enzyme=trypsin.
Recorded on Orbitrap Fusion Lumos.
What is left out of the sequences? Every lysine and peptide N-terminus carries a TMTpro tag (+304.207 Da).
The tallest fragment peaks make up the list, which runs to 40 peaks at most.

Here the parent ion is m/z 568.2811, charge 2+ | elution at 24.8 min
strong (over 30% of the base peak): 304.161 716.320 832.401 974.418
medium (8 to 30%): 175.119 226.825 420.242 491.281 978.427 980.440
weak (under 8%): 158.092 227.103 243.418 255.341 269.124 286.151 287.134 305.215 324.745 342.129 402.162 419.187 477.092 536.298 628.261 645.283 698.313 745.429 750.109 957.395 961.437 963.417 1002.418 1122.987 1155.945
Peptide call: DAPEDER
Confidence: fairly confident, 95%
Mods: only the fixed ones | Chemical formula: C40[13C]7H75N11[15N]2O19 | Monoisotopic mass: 1134.5478 Da | Share of listed intensity explained: 66% | Bonds covered: 5 of 6 | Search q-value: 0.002 | Order taken from the database: P3-E4
Ion assignments: y1+ 175.119 | y2+ 304.161 | y3+ 419.187 | y5+ 645.283 | y6+ 716.320 | b1+ 420.242 | b2+ 491.281 | b5+ 832.401 | b6+ 961.437 | y1-NH3+ 158.092 | y2-H2O+ 286.151 | y2-NH3+ 287.134 | y3-NH3+ 402.162 | y5-NH3+ 628.261 | y6-H2O+ 698.313 | int(PE) 227.103 | int(PED) 342.129 | intact tag 305.215